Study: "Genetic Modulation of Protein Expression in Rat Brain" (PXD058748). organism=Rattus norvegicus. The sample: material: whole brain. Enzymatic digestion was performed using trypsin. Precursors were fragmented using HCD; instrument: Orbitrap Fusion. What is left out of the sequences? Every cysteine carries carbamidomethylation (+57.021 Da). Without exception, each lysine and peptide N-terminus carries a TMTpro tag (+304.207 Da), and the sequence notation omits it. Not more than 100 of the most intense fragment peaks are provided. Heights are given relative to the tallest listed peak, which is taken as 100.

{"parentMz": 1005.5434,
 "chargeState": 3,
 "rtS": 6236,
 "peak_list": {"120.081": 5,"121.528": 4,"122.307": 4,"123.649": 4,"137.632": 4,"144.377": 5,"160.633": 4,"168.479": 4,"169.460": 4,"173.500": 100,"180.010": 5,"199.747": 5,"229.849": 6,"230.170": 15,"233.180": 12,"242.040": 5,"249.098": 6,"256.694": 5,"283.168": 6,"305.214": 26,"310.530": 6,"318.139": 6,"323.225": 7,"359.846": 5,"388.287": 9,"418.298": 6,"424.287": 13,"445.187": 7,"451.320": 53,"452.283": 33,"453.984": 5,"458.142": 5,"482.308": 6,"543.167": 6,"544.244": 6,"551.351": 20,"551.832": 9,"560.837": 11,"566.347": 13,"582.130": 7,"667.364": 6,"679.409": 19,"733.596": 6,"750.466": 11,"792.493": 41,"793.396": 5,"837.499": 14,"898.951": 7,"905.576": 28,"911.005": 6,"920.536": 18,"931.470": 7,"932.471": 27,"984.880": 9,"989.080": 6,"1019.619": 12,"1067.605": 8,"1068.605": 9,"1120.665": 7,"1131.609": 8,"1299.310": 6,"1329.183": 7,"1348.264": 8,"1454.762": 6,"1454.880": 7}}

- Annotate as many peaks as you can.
  * 451.320 = y1 +K
* 566.347 = y2 +D
* 750.466 = y4 +AL
* 837.499 = y5 +S
* 1131.609 = y7 +FM[+15.9949]
* 452.283 = b1 +F
* 551.351 = b2 +V
* 679.409 = b3 +Q
* 792.493 = b4 +L
* 905.576 = b5 +I
* 1019.619 = b6 +N
* 1120.665 = b7 +T
* 920.536 = y6-CH4SO
* 1067.605 = y7-CH4SO
* 424.287 = a1
* 120.081 = immonium F
* 305.214 = cleaved tag
* 1068.605 = y7-CH4SO 13C

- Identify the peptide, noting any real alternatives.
  FVQLINTVLNGDQHFM[+15.9949]SALDK
Confidence: firm

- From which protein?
  Cullin 2 (Cul2, D4A0H4), residues 350 to 370 (other genes whose proteins hold it: 1).